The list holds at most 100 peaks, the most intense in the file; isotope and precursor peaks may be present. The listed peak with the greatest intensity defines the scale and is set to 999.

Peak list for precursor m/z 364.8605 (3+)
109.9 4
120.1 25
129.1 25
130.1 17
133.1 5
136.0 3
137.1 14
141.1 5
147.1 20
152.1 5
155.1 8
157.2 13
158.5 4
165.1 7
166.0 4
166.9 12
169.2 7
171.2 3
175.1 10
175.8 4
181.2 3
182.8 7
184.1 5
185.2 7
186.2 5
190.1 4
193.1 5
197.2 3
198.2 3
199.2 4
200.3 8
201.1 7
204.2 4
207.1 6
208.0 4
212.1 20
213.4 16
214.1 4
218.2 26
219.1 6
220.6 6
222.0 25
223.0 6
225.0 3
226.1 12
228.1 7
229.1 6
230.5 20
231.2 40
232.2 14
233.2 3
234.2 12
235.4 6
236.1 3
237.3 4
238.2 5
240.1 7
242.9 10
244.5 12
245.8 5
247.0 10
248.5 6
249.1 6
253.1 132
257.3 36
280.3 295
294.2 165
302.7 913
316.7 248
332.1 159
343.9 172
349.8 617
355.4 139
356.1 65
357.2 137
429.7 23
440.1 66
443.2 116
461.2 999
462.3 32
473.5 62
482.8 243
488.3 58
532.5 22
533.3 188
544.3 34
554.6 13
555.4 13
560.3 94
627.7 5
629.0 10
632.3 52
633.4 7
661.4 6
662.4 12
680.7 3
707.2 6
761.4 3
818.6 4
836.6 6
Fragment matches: y4 461.2, b5^2+ 316.7, y8^2+ 482.8, b4 533.3, y3 332.1, y4-H2O 443.2, y5 560.3, b5 632.3, y4^2+ 231.2, b2 257.3, y4 isotope 462.3, y2 218.2, imm. F 120.1, y1 147.1, b5 isotope 633.4
Best match: (+57.02)-AKEFVENAK
Chance of being right: 85%
Modifications: carbamidomethylation on the N-terminus | Formula: C48H77N13O16 | Monoisotopic mass: 1091.5611 Da | Share of listed intensity explained: 40% | Backbone bonds with an ion: 7 of 8 | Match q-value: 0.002 | Protein: UPF0337 protein SAV0840 (SAV0840, Q99VG5) | Residues: 40-48 | Precursor neutral mass: 1091.560 Da | Order not fixed by the main ion series: E3-F4

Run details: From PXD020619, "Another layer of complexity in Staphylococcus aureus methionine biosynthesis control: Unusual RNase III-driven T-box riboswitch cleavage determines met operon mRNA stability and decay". The sample was obtained from Staphylococcus aureus subsp. aureus str. Newman. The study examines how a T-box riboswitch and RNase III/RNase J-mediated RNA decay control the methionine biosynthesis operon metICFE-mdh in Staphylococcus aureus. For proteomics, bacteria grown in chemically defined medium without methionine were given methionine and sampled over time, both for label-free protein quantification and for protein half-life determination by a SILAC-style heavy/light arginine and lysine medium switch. Recorded for this sample: strain: Newman; material: cells; medium: chemically defined medium without methionine; treatment: methionine addition after methionine deprivation; dose: 10 mM methionine. Enzyme: trypsin. The fragment scans are low resolution (about ±0.5 m/z).